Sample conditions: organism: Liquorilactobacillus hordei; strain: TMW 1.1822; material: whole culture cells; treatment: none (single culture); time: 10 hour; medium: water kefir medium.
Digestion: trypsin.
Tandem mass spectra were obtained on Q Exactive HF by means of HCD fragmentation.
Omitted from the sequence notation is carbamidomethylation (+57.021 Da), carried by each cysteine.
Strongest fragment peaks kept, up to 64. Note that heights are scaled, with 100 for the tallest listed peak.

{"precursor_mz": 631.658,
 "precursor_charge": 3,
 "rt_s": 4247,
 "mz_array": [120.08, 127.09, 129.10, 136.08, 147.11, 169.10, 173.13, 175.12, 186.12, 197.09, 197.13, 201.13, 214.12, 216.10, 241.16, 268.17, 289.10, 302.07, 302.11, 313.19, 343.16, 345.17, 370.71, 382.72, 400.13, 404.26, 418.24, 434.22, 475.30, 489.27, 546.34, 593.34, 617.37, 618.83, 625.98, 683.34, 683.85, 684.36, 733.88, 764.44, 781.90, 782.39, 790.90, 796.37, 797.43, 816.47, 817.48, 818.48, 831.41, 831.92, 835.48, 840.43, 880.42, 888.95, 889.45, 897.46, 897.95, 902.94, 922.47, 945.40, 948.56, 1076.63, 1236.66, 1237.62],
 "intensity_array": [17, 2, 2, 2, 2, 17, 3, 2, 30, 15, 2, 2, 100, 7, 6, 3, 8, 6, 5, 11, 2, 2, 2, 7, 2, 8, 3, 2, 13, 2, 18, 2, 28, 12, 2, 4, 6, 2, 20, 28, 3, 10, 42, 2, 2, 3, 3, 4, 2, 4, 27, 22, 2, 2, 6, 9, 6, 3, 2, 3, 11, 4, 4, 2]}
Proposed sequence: VNVNTECQLAFAAATRK - firm
Theoretical neutral mass: 1891.9574 Da | Share of listed intensity explained: 81% | Backbone bonds with an ion: 15 of 16 | Protein match: Fructose-1,6-bisphosphate aldolase, class II (BSQ49_08535, A0A3Q8CKL4) | Location: 228-244 | Protein's organism: Liquorilactobacillus hordei | Order not shown by the fragments: T15-R16
Matched peaks: 147.11 y1; 404.26 y3; 475.30 y4; 546.34 y5; 617.37 y6; 764.44 y7; 382.72 y7++; 835.48 y8; 418.24 y8++; 948.56 y9; 1076.63 y10; 1236.66 y11; 618.83 y11++; 683.34 y12++; 733.88 y13++; 790.90 y14++; 840.43 y15++; 897.46 y16++; 214.12 b2; 313.19 b3; 945.40 b8; 129.10 y1-H2O; 817.48 y8-H2O; 781.90 y14-H2O++; 782.39 y14-NH3++; 831.92 y15-NH3++; 197.09 b2-NH3; 186.12 a2; 625.98 prec-NH3+++; 216.10 int(NT); 289.10 int(CQ); 120.08 imm(F)